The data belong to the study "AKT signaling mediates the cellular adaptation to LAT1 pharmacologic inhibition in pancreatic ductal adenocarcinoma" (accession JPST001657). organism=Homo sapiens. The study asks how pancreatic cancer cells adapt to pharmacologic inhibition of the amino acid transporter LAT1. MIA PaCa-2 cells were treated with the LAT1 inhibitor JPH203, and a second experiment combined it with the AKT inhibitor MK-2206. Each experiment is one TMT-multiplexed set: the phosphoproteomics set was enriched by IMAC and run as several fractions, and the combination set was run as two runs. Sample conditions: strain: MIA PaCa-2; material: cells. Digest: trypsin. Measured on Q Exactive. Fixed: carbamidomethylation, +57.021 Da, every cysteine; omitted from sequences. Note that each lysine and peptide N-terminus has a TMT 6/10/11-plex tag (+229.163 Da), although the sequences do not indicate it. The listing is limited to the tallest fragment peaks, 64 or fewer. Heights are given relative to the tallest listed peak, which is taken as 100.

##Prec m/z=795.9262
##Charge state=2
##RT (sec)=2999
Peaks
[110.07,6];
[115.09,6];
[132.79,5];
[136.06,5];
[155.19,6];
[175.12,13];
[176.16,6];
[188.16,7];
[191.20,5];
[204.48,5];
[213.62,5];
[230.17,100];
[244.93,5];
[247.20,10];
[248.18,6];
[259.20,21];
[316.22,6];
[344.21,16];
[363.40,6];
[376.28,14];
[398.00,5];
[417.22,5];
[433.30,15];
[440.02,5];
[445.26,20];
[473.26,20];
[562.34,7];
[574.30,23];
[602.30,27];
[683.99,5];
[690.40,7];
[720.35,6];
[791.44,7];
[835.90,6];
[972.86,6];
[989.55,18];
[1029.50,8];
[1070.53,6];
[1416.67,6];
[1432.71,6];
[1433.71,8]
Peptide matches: {"NEEPTTQEGK": "99%"}
Modified residues: only the fixed ones
Formula: C61[13C]8H113N15[15N]2O25
Calculated mass: 1589.8303 Da
Error: +4.8 ppm
Share of listed intensity explained: 61%
Bond coverage: 8 of 9
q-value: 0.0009
Protein's organism: Homo sapiens
Neutral mass: 1589.838 Da
Annotated peaks:
230.17 tag ion
316.22 a1
344.21 b1
376.28 y1
433.30 y2
445.26 a2
473.26 b2
562.34 y3
574.30 a3
602.30 b3
690.40 y4
791.44 y5
989.55 y7
1029.50 b7